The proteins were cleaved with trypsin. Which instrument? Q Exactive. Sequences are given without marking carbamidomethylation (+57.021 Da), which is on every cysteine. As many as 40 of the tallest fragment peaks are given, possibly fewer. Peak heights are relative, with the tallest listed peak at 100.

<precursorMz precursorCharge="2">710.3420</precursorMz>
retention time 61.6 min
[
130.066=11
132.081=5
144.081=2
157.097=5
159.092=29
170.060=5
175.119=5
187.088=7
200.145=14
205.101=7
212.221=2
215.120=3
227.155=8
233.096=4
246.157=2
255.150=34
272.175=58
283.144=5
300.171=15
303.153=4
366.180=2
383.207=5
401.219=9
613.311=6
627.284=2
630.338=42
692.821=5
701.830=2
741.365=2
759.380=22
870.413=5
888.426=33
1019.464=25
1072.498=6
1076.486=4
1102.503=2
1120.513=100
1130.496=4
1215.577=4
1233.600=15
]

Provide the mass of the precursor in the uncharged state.
1418.669 Da, which is the difference m/z − 1.00728 multiplied by 2.

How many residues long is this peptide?
It contains 11 residues.

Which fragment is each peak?
175.119 (y1), 246.157 (y2), 630.338 (y5), 759.380 (y6), 888.426 (y7), 1019.464 (y8), 1120.513 (y9), 1233.600 (y10), 300.171 (b2), 401.219 (b3), 613.311 (y5-NH3), 741.365 (y6-H2O), 870.413 (y7-H2O), 1102.503 (y9-H2O), 1215.577 (y10-H2O), 383.207 (b3-H2O), 272.175 (a2), 701.830 (prec-NH3++), 205.101 (int TM-CO), 233.096 (int TM), 159.092 (immonium W)

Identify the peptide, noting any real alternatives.
WLTMEEPTWAR
Match probability: 0.99

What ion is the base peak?
The ion y9 accounts for m/z 1120.513: the last 9 residues (TMEEPTWAR), charge 1+.